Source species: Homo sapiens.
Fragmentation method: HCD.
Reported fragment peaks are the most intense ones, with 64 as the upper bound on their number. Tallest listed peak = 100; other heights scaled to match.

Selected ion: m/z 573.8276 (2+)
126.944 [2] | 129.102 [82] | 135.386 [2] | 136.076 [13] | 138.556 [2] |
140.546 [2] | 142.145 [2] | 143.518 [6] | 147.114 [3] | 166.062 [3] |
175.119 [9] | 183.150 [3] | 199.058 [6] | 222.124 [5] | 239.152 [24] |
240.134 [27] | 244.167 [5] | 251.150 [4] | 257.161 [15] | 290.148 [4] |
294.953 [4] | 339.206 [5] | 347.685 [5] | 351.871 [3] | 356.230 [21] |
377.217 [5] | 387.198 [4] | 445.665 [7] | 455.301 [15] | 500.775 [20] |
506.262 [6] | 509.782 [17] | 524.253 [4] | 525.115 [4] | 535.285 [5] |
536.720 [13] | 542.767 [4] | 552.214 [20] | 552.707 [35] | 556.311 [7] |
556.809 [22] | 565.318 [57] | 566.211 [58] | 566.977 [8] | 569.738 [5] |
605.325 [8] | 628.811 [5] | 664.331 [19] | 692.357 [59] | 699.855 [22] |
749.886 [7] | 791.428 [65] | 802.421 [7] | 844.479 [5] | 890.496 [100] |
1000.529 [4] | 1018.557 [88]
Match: KQVVSVETTR [99%]
Formula: C48H87N15O17; Precursor mass error: +0.2 ppm; Cleavages seen: 8 of 9; From protein: Echinoderm microtubule-associated protein-like 1 (EML1, O00423); Residues: 705-714; Protein's organism: Homo sapiens; Observed mass: 1145.641 Da; Order not fixed by the main ion series: none
Annotated peaks: 175.119 y1; 239.152 b2-H2O; 240.134 b2-NH3; 257.161 b2; 339.206 b3-NH3; 356.230 b3; 377.217 y3; 455.301 b4; 500.775 y9-H2O^2; 506.262 y4; 509.782 y9^2; 565.318 precursor-NH3^2; 605.325 y5; 692.357 y6; 791.428 y7; 890.496 y8; 1018.557 y9